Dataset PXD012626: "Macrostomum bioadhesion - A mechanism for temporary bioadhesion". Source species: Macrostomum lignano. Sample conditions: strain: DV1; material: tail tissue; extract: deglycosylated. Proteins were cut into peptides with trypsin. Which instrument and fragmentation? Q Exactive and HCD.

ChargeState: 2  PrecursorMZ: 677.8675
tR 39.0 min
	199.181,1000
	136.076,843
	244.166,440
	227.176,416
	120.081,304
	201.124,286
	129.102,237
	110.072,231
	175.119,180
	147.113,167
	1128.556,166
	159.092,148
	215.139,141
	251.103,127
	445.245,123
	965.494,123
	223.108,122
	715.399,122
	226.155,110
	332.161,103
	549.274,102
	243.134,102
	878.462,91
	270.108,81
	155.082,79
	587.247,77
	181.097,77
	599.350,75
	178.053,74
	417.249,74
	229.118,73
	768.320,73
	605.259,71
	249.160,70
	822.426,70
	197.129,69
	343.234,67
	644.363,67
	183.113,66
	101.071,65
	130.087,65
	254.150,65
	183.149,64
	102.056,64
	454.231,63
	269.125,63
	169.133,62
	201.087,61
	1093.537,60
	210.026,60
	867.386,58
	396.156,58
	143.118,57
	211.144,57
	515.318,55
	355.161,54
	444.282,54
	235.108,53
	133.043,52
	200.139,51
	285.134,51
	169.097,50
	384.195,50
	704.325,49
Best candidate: LIYSYAEATVPK, 99%
Elemental formula: C64H99N13O19
Calculated monoisotopic mass: 1353.7180 Da
Matched intensity: 60%
Residues the ladder does not order: none
Identified fragments: immonium E (102.06); y1-H2O (129.10); y1-NH3 (130.09); immonium Y (136.08); y1 (147.11); internal VP-CO (169.13); internal TV-H2O (183.11); internal VP (197.13); a2 (199.18); internal AE (201.09); internal TV (201.12); internal YS-CO (223.11); y2-H2O (226.16); b2 (227.18); internal YA (235.11); y2 (244.17); internal YS (251.10); y3 (343.23); y4 (444.28); y5 (515.32); y6 (644.36); y7 (715.40); y8 (878.46); y9 (965.49); y10 (1128.56)